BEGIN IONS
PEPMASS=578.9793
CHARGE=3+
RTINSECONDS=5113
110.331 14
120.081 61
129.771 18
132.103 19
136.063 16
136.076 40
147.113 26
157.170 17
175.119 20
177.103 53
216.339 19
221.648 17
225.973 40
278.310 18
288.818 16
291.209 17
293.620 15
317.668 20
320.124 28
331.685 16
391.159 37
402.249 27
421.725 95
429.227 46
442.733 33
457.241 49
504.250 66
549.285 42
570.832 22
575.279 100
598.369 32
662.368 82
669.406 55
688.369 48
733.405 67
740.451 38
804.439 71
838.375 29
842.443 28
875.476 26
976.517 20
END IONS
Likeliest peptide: [+57.0215]-FDALALATAAALM[+15.9949]NIR, probability 0.70; another sequence or form, probability 0.30
Annotation:
120.081 → imm F
175.119 → y1
177.103 → a1
320.124 → b2
331.685 → y5^2
391.159 → b3
402.249 → y3
504.250 → b4
549.285 → y4
575.279 → b5
598.369 → y5-CH4SO
662.368 → y5
669.406 → y6-CH4SO
688.369 → b6
733.405 → y6
804.439 → y7
842.443 → b8-H2O
875.476 → y8
976.517 → y9

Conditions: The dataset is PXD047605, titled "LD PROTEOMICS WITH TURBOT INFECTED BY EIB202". Species: Scophthalmus maximus. The sample: material: liver lipid droplets; time: 48 hours post-injection; treatment: PBS injection (control). Digested with trypsin. Fragmentation by HCD; spectra measured on Q Exactive HF.